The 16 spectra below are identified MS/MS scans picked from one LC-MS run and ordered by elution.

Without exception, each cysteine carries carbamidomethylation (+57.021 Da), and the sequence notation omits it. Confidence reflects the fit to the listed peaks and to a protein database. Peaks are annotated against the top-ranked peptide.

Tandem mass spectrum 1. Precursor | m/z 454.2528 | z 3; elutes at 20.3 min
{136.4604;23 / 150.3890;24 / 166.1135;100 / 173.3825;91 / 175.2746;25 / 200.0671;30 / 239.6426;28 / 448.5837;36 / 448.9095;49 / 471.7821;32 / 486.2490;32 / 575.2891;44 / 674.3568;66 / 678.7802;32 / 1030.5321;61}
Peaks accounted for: 166.11 is y2 2+ | 471.78 is y9 2+ | 575.29 is b5 | 674.36 is b6 | 1030.53 is b10 | 486.25 is y4-NH3 | 448.58 is prec-NH3 3+
Possible identities: {"FRDGVVIAGDRR": "good"}
Mass error: -0.4 ppm

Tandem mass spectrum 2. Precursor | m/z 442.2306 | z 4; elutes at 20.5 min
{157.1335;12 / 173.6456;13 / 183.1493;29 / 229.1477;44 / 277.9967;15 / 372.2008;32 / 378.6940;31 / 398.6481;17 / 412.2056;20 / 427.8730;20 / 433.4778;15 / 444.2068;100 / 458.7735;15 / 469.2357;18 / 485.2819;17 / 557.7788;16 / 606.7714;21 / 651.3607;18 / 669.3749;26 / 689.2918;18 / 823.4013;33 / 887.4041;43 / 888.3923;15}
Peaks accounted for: 689.29 is y5 | 887.40 is y7 | 444.21 is y7 2+ | 427.87 is y11 3+ | 372.20 is b3 | 485.28 is b4 | 669.37 is b6 | 823.40 is y7-CH4SO | 412.21 is y7-CH4SO 2+ | 651.36 is b6-H2O
Possible identities: {"TNRIPSPLPTHM(+15.99)TER": "good"}
Mass error: -0.5 ppm

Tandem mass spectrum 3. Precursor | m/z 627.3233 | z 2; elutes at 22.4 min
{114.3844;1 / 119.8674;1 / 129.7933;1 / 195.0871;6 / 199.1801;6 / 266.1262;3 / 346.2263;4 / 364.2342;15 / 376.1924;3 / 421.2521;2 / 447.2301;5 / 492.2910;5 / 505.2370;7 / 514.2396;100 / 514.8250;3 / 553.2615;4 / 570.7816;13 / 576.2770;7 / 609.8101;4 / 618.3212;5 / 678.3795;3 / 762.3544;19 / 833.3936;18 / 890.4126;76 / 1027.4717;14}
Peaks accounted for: 376.19 is y4 | 447.23 is y5 | 576.28 is y6 | 762.35 is y7 | 833.39 is y8 | 890.41 is y9 | 1027.47 is y10 | 514.24 is y10 2+ | 570.78 is y11 2+ | 364.23 is b3 | 421.25 is b4 | 492.29 is b5 | 678.38 is b6 | 505.24 is y10-H2O 2+ | 346.23 is b3-H2O | 199.18 is a2 | 618.32 is prec-H2O 2+ | 195.09 is internal HG | 266.13 is internal HGA
Possible identities: {"LLHGAWEASGGR": "firm"}
Mass error: +0.6 ppm

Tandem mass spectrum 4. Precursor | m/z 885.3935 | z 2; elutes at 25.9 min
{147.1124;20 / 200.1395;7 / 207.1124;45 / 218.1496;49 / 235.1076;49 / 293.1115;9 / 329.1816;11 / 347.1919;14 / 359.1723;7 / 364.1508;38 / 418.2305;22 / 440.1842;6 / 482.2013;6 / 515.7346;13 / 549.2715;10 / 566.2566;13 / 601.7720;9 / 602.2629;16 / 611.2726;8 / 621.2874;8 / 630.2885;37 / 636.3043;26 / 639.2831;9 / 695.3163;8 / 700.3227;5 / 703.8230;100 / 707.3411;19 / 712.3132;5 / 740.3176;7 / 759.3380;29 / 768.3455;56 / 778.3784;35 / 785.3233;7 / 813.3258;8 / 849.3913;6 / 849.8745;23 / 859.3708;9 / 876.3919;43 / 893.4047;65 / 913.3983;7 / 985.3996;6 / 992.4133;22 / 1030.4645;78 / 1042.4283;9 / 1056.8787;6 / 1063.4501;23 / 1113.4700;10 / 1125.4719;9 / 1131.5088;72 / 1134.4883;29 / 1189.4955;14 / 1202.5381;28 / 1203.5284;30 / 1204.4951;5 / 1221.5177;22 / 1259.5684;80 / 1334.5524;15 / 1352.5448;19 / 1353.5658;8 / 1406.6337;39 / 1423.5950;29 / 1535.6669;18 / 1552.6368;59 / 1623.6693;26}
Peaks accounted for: 147.11 is y1 | 218.15 is y2 | 347.19 is y3 | 418.23 is y4 | 549.27 is y5 | 636.30 is y6 | 707.34 is y7 | 778.38 is y8 | 893.40 is y9 | 1030.46 is y10 | 515.73 is y10 2+ | 1131.51 is y11 | 566.26 is y11 2+ | 1202.54 is y12 | 601.77 is y12 2+ | 1259.57 is y13 | 630.29 is y13 2+ | 1406.63 is y14 | 703.82 is y14 2+ | 1535.67 is y15 | 768.35 is y15 2+ | 849.87 is y16 2+ | 235.11 is b2 | 364.15 is b3 | 639.28 is b6 | 740.32 is b7 | 992.41 is b9 | 1063.45 is b10 | 1134.49 is b11 | 1221.52 is b12 | 1352.54 is b13 | 1423.60 is b14 | 1552.64 is b15 | 1623.67 is b16 | 200.14 is y2-H2O | 329.18 is y3-H2O | 621.29 is y13-H2O 2+ | 695.32 is y14-NH3 2+ | 759.34 is y15-H2O 2+ | 859.37 is b8-H2O | 602.26 is b12-H2O 2+ | 1334.55 is b13-H2O | 207.11 is a2 | 876.39 is prec-H2O 2+ | 293.11 is internal YE | 440.18 is internal YEF
Possible identities: {"AYEFGATHDAASMAEAK": "firm"}
Mass error: -0.1 ppm

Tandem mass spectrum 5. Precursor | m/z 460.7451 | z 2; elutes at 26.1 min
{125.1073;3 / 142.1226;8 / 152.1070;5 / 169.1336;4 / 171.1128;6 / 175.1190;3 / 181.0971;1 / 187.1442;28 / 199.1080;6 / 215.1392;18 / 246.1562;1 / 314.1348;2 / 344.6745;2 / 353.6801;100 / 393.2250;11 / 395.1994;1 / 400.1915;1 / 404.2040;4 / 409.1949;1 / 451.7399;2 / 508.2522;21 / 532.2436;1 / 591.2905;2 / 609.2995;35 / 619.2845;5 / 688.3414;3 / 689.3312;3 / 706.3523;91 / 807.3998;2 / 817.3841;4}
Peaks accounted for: 175.12 is y1 | 246.16 is y2 | 393.23 is y3 | 508.25 is y4 | 609.30 is y5 | 706.35 is y6 | 353.68 is y6 2+ | 807.40 is y7 | 404.20 is y7 2+ | 215.14 is b2 | 591.29 is y5-H2O | 688.34 is y6-H2O | 689.33 is y6-NH3 | 344.67 is y6-H2O 2+ | 395.20 is y7-H2O 2+ | 187.14 is a2 | 451.74 is prec-H2O 2+ | 171.11 is internal TP-CO | 181.10 is internal TP-H2O | 199.11 is internal TP | 314.13 is internal PTD | 532.24 is internal PTDFA
Possible identities: {"LTPTDFAR": "firm"}
Mass error: -0.7 ppm

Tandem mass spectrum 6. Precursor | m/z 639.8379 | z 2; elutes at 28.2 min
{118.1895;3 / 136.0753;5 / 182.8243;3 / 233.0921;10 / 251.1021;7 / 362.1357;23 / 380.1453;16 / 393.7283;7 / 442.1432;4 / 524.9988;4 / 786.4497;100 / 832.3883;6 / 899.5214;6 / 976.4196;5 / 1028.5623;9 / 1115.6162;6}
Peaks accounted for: 786.45 is y7 | 393.73 is y7 2+ | 899.52 is y8 | 1028.56 is y9 | 1115.62 is y10 | 251.10 is b2 | 380.15 is b3 | 233.09 is b2-H2O | 362.14 is b3-H2O | 136.08 is imm Y
Possible identities: {"YSEIPTVQSVR": "good"}
Mass error: -0.2 ppm

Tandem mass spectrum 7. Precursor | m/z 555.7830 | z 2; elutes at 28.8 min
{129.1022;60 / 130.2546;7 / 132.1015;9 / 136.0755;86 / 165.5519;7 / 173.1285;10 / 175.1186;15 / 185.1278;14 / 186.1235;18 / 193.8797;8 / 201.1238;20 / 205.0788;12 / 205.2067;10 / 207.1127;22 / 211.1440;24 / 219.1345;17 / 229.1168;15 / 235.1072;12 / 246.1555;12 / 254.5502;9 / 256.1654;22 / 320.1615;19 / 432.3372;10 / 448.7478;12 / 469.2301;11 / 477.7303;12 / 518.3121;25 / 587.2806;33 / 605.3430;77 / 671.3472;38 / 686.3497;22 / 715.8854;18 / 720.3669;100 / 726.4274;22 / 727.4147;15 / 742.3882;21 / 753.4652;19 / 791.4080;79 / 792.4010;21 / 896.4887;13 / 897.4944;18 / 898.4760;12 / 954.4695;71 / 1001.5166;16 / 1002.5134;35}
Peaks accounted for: 175.12 is y1 | 518.31 is y4 | 605.34 is y5 | 720.37 is y6 | 791.41 is y7 | 954.47 is y8 | 477.73 is y8 2+ | 320.16 is b3 | 469.23 is y8-NH3 2+ | 129.10 is a2 | 207.11 is internal YA-CO | 235.11 is internal YA | 136.08 is imm Y
Possible identities: {"GVYADSPFVR": "firm"}
Mass error: +0.8 ppm

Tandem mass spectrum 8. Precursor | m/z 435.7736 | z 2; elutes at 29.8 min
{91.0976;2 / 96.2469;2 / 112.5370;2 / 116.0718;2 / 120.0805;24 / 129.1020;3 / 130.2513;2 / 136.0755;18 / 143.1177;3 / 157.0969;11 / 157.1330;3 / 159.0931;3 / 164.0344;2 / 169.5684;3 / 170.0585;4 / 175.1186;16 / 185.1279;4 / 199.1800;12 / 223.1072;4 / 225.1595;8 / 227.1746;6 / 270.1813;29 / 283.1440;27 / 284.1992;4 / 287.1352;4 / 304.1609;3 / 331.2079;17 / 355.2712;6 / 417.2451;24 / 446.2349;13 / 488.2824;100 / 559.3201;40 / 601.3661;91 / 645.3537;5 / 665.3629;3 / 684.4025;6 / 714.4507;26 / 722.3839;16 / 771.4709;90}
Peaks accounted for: 175.12 is y1 | 304.16 is y2 | 417.25 is y3 | 488.28 is y4 | 601.37 is y5 | 714.45 is y6 | 771.47 is y7 | 157.10 is b2 | 270.18 is b3 | 287.14 is y2-NH3 | 129.10 is a2 | 157.13 is internal LA-CO | 185.13 is internal LA | 199.18 is internal LL-CO | 227.17 is internal LL | 284.20 is internal GLL
Possible identities: {"VGLLAIER": "firm"}
Mass error: -0.9 ppm
Likely also present: FYLDVGR (2+, m/z 435.23): 331.21 is y3 | 446.23 is y4 | 559.32 is y5 | 722.38 is y6

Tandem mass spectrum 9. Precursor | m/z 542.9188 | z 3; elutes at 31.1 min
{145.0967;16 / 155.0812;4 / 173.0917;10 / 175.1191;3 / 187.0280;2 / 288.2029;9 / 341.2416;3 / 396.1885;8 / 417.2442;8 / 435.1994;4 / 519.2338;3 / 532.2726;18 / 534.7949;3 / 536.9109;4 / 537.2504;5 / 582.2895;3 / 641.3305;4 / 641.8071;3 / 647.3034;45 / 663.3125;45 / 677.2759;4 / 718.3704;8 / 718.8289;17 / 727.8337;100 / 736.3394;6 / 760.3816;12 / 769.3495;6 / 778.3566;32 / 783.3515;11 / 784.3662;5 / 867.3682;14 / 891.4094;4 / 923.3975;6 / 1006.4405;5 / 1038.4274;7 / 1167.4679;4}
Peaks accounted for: 175.12 is y1 | 288.20 is y2 | 417.24 is y3 | 532.27 is y4 | 647.30 is y5 | 760.38 is y6 | 1006.44 is y8 | 663.31 is y10 2+ | 727.83 is y11 2+ | 778.36 is y12 2+ | 173.09 is b2 | 867.37 is b7 | 718.83 is y11-H2O 2+ | 769.35 is y12-H2O 2+ | 155.08 is b2-H2O | 145.10 is a2 | 536.91 is prec-H2O 3+ | 537.25 is prec-NH3 3+ | 435.20 is internal YRD
Possible identities: {"ATEYRDMLDDELR": "firm"}
Mass error: -0.6 ppm

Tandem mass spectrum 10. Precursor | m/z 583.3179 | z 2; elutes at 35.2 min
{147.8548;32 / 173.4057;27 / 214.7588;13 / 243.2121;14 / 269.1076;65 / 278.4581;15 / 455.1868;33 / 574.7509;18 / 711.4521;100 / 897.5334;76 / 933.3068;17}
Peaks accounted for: 711.45 is y6 | 897.53 is y7 | 269.11 is b2 | 455.19 is b3
Possible identities: {"MHWPNIVLR": "good"}
Mass error: -1.2 ppm

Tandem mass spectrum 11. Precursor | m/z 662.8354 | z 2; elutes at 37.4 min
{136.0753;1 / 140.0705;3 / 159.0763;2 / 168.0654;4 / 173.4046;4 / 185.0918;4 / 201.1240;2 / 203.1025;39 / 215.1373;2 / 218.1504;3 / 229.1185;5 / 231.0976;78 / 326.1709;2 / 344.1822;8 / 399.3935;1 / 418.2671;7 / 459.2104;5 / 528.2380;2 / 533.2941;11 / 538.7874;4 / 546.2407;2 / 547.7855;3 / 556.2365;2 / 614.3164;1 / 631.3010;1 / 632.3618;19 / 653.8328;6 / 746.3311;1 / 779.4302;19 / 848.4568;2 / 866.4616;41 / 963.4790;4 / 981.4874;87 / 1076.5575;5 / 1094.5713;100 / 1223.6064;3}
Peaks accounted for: 218.15 is y2 | 418.27 is y4 | 533.29 is y5 | 632.36 is y6 | 779.43 is y7 | 866.46 is y8 | 981.49 is y9 | 1094.57 is y10 | 547.79 is y10 2+ | 1223.61 is y11 | 231.10 is b2 | 344.18 is b3 | 459.21 is b4 | 546.24 is b5 | 201.12 is y2-NH3 | 848.46 is y8-H2O | 963.48 is y9-H2O | 1076.56 is y10-H2O | 538.79 is y10-H2O 2+ | 326.17 is b3-H2O | 203.10 is a2 | 653.83 is prec-H2O 2+ | 229.12 is internal ID
Possible identities: {"TEIDSFVDSLAK": "firm"}
Mass error: +0.3 ppm

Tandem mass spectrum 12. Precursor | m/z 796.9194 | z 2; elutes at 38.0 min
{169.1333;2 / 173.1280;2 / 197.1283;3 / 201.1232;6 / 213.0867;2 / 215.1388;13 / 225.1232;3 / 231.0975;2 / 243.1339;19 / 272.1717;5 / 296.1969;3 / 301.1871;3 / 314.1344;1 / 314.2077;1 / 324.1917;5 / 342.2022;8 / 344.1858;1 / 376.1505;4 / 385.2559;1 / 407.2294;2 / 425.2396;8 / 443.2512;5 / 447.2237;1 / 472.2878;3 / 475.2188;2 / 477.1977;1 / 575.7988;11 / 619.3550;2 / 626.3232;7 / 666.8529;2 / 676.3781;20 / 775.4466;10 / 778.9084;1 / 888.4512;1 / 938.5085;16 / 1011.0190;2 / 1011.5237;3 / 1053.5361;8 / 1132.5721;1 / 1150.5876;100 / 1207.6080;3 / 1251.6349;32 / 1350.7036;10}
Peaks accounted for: 272.17 is y2 | 385.26 is y3 | 472.29 is y4 | 619.36 is y5 | 676.38 is y6 | 775.45 is y7 | 938.51 is y8 | 1053.54 is y9 | 1150.59 is y10 | 575.80 is y10 2+ | 1251.63 is y11 | 626.32 is y11 2+ | 1350.70 is y12 | 243.13 is b2 | 342.20 is b3 | 443.25 is b4 | 1132.57 is y10-H2O | 666.85 is y12-H2O 2+ | 225.12 is b2-H2O | 324.19 is b3-H2O | 425.24 is b4-H2O | 215.14 is a2 | 314.21 is a3 | 173.13 is internal VT-CO | 201.12 is internal VT | 213.09 is internal PD | 314.13 is internal TPD | 376.15 is internal PDY | 475.22 is internal PDYV | 477.20 is internal TPDY
Possible identities: {"ELVTPDYVGFSIPR": "firm"}
Mass error: -0.2 ppm

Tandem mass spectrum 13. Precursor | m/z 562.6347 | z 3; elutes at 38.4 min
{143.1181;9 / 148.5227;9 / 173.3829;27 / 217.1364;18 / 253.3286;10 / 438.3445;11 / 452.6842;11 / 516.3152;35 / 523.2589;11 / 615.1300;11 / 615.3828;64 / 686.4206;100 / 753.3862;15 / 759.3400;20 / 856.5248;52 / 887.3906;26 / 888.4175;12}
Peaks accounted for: 516.32 is y4 | 615.38 is y5 | 686.42 is y6 | 856.52 is y8 | 759.34 is b7 | 887.39 is b9 | 217.14 is a2
Possible identities: {"MIEAGQEAGIAVDLLR": "good"}
Mass error: +0.3 ppm

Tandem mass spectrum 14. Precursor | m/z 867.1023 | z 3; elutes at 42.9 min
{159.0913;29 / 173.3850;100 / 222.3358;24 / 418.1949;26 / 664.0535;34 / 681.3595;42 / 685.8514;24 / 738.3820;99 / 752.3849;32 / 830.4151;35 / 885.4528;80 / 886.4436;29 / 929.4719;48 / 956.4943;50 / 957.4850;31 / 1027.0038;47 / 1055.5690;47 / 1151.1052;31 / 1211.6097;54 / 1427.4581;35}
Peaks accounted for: 681.36 is y6 | 738.38 is y7 | 885.45 is y8 | 956.49 is y9 | 1055.57 is y10 | 418.19 is b5 | 830.42 is b9 | 929.47 is b10 | 1211.61 is b13 | 685.85 is y12-H2O 2+ | 159.09 is imm W
Possible identities: {"TGTASVQGQVPNAWFVAFGPEPNPK": "good"}
Mass error: -0.6 ppm

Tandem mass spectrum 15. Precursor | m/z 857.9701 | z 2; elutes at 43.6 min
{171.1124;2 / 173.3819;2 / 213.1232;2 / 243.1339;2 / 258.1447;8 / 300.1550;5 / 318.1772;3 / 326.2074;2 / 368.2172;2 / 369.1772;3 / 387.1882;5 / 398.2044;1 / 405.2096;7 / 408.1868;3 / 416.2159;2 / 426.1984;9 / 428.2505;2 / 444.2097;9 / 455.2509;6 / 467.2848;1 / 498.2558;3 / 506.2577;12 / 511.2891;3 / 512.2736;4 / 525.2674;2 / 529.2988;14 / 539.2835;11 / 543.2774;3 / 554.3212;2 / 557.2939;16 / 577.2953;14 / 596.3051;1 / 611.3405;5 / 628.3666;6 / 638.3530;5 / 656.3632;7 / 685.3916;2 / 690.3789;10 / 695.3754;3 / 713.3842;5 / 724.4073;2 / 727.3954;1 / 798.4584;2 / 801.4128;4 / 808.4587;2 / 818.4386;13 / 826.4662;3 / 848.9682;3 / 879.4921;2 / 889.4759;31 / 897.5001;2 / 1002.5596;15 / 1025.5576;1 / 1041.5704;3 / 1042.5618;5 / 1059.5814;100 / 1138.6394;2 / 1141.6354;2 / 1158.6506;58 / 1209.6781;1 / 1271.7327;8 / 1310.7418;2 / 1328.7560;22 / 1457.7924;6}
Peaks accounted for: 318.18 is y3 | 405.21 is y4 | 506.26 is y5 | 577.30 is y6 | 690.38 is y7 | 818.44 is y8 | 889.48 is y9 | 1002.56 is y10 | 1059.58 is y11 | 1158.65 is y12 | 1271.73 is y13 | 1328.76 is y14 | 1457.79 is y15 | 258.14 is b3 | 387.19 is b4 | 444.21 is b5 | 557.29 is b6 | 656.36 is b7 | 713.38 is b8 | 826.47 is b9 | 897.50 is b10 | 1025.56 is b11 | 1138.64 is b12 | 1209.68 is b13 | 1310.74 is b14 | 801.41 is y8-NH3 | 1041.57 is y11-H2O | 1042.56 is y11-NH3 | 369.18 is b4-H2O | 426.20 is b5-H2O | 539.28 is b6-H2O | 638.35 is b7-H2O | 695.38 is b8-H2O | 808.46 is b9-H2O | 879.49 is b10-H2O | 416.22 is a5 | 529.30 is a6 | 628.37 is a7 | 685.39 is a8 | 848.97 is prec-H2O 2+ | 171.11 is internal GL | 243.13 is internal LE | 300.16 is internal GLE
Possible identities: {"SGLEGLVGLAQLATSGNK": "firm"}
Mass error: -0.3 ppm

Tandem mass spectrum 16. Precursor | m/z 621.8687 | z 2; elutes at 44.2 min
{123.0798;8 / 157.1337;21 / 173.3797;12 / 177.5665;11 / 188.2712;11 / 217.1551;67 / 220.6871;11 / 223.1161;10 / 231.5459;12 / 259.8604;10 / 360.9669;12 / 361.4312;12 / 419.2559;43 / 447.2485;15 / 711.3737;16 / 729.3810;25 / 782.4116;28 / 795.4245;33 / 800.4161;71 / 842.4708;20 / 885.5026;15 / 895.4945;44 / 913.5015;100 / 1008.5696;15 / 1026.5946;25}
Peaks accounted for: 217.16 is y2 | 800.42 is b8 | 913.50 is b9 | 1026.59 is b10 | 782.41 is b8-H2O | 895.49 is b9-H2O | 1008.57 is b10-H2O | 157.13 is a2 | 885.50 is a9
Possible identities: {"ALSGTQIELIVV": "good"}
Mass error: -0.2 ppm

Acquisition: Sample origin: Ferrimicrobium acidiphilum DSM 19497. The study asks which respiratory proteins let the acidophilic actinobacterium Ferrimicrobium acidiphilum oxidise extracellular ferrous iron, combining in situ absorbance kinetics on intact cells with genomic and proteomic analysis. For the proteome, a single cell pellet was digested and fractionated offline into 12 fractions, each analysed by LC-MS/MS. The protease here was trypsin. Instrument: Orbitrap Fusion; fragmentation: HCD.